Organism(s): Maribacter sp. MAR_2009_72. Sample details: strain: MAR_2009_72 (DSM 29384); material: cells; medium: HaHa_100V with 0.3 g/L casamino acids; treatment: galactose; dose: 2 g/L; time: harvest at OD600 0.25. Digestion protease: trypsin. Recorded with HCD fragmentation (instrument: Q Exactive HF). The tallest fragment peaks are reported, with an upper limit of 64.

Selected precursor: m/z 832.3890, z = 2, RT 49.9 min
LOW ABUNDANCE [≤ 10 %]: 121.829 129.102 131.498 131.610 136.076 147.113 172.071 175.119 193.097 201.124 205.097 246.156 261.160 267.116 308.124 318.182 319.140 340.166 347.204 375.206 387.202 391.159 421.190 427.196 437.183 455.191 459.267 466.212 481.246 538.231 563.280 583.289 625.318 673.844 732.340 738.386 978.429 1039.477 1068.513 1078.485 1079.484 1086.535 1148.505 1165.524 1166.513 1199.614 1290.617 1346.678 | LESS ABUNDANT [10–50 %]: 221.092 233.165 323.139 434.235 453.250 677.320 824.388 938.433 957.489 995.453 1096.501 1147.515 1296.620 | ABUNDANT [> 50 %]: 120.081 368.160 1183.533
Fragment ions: 120.081: immonium F | 136.076: immonium Y | 175.119: y1 | 193.097: a2 | 201.124: internal IS | 205.097: internal GF | 221.092: b2 | 233.165: internal FI-CO | 246.156: y2 | 261.160: internal FI | 318.182: internal GFI | 340.166: a3 | 347.204: y3 | 368.160: b3 | 391.159: internal FNE | 434.235: y4 | 453.250: a4 | 481.246: b4 | 563.280: y5 | 677.320: y6 | 824.388: y7 | 938.433: y8 | 978.429: y9-NH3 | 995.453: y9 | 1078.485: y10-H2O | 1079.484: y10-NH3 | 1096.501: y10 | 1165.524: y11-H2O | 1166.513: y11-NH3 | 1183.533: y11 | 1296.620: y12
Peptide: YGFISTGNFNESTAR, probability 99%
PTMs: none; Monoisotopic mass: 1662.7638 Da; Explained intensity: 79%; Bonds covered: 13 of 14; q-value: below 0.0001; Protein match: Polyphosphate kinase (ppk1, A0A223V8H7); Location: 454-468; Precursor neutral mass: 1662.763 Da; Residues the ladder does not order: Y1-G2
Another precursor seems to contribute: GNFFIEPKPMEPMK, charge 2, m/z 832.91; its peaks: 147.113: y1 | 172.071: b2 | 319.140: b3 | 375.206: y3 | 466.212: b4 | 732.340: y6 | 957.489: y8 | 1086.535: y9 | 1199.614: y10 | 1290.617: b11 | 1346.678: y11